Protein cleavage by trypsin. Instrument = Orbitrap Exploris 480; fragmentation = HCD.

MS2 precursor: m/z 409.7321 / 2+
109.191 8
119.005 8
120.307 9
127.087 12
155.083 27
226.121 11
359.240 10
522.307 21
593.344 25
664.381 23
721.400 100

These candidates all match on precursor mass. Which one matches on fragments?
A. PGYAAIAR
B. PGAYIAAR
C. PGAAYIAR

PGAAYIAR, candidate C. Series b and y, matched ions: 4 for A, 5 for B and 7 for C.

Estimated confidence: very high, 99%
Fragment assignments: 359.240 is y3, 522.307 is y4, 593.344 is y5, 664.381 is y6, 721.400 is y7, 155.083 is b2, 226.121 is b3, 127.087 is a2